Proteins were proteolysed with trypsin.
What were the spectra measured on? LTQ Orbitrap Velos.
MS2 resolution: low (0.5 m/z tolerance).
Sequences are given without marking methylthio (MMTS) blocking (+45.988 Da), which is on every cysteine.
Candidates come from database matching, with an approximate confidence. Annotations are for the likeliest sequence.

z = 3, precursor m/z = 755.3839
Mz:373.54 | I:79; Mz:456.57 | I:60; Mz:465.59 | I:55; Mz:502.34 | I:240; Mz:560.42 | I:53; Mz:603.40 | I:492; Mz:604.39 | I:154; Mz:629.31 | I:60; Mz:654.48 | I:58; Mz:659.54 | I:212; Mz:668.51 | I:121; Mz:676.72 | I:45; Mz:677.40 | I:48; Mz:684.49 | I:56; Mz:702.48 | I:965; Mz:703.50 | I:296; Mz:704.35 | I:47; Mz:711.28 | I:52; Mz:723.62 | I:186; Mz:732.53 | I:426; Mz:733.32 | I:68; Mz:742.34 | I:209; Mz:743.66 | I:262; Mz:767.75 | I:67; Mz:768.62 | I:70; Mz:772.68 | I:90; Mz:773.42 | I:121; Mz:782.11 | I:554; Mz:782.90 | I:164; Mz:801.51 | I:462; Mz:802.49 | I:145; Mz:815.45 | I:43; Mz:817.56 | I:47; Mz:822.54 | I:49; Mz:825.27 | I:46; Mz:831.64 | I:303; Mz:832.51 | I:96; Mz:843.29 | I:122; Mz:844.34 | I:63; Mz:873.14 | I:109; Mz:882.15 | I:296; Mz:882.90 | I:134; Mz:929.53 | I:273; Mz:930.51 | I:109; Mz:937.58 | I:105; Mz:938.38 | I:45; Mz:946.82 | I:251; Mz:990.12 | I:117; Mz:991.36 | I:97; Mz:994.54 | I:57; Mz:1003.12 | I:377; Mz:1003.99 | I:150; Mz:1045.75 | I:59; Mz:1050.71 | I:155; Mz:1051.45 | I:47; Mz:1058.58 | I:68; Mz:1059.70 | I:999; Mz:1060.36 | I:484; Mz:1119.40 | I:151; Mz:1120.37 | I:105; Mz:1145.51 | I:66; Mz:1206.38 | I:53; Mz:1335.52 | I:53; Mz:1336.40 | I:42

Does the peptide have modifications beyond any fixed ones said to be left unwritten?
No modifications to list.

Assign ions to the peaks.
502.34: y4
603.40: y5 +T
702.48: y6 +V
801.51: y7 +V
929.53: y8 +Q
1058.58: y9 +E
1145.51: y10 +S
742.34: b6
843.29: b7 +T
1119.40: b9 +FE
560.42: b9^2
1335.52: b11 +SE
668.51: b11^2
732.53: b12^2 +Q
782.11: b13^2 +V
831.64: b14^2 +V
882.15: b15^2 +T
946.82: b16^2 +E
1003.12: b17^2 +L
1059.70: b18^2 +L
684.49: y6-H2O
822.54: b14-H2O^2
873.14: b15-H2O^2
937.58: b16-H2O^2
1050.71: b18-H2O^2
604.39: y5 M+1
703.50: y6 M+1
802.49: y7 M+1
844.34: b7 M+1
930.51: y8 M+1
1120.37: b9 M+1
1336.40: b11 M+1

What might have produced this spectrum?
1) KGFCFITFESEQVVTELLK	99%

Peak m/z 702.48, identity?
Peak at m/z 702.48, assigned y6: the last 6 residues (VTELLK), charge 1+.

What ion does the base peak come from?
m/z 1059.70 is due to b18^2, that is, the first 18 residues (KGFCFITFESEQVVTELL), charge 2+.

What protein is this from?
RRM domain-containing protein (BEMITA_LOCUS4238, A0A9P0A3G1), residues 163 to 181.